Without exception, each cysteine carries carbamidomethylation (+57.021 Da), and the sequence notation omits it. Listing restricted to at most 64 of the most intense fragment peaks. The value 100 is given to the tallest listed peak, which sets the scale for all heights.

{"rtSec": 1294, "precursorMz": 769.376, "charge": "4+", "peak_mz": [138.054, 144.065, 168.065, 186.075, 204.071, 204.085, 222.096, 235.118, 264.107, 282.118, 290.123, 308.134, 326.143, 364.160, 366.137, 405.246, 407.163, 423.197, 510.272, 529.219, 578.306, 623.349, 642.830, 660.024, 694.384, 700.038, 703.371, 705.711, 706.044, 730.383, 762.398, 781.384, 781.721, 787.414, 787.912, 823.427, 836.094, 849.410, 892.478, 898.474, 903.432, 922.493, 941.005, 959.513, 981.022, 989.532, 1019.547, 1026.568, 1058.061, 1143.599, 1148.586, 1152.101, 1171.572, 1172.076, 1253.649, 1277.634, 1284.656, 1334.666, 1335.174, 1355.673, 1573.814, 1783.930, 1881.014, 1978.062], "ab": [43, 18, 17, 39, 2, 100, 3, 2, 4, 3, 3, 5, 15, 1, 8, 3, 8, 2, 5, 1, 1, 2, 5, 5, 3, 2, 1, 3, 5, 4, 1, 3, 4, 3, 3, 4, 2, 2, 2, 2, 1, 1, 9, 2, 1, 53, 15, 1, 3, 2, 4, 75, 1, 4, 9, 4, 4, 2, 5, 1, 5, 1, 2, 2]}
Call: STHPPPLPAKEEPVEALTFSR, carrying O-linked sugar of composition HexNAc3Hex1 (+771.291 Da) at an undetermined site
Est. probability: 90%
Next best: none close
Ion assignments: 138.05 [ox HexNAc fragment], 144.07 [ox HexNAc fragment], 168.07 [ox HexNAc-2H2O], 186.08 [ox HexNAc-H2O], 204.09 [ox HexNAc], 235.12 [int HP], 308.13 [b3-H2O], 326.14 [b3], 366.14 [ox HexHexNAc], 405.25 [int PPPL], 423.20 [b4], 510.27 [y4], 578.31 [b11²⁺], 623.35 [y5], 642.83 [b12²⁺], 660.02 [y18³⁺], 694.38 [y6], 703.37 [y12²⁺], 705.71 [y19³⁺], 706.04 [y19³⁺ 13C], 730.38 [b7], 787.41 [y14²⁺], 787.91 [y14²⁺ 13C], 823.43 [y7], 836.09 [Y1³⁺], 892.48 [y16²⁺], 898.47 [b9], 922.49 [y8], 941.01 [y17²⁺], 981.02 [y18-NH3²⁺], 989.53 [y18²⁺], 1019.55 [y9], 1026.57 [b10], 1058.06 [y19²⁺], 1148.59 [y10], 1152.10 [Y0²⁺], 1253.65 [Y1²⁺], 1277.63 [y11], 1284.66 [b12], 1573.81 [y14], 1783.93 [y16], 1881.01 [y17], 1978.06 [y18]

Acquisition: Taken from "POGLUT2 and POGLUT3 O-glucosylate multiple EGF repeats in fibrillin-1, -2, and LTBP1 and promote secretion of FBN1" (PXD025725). Sample species: Homo sapiens. The peptides result from digestion with trypsin. Instrument used: Q Exactive. Fragmentation used: HCD.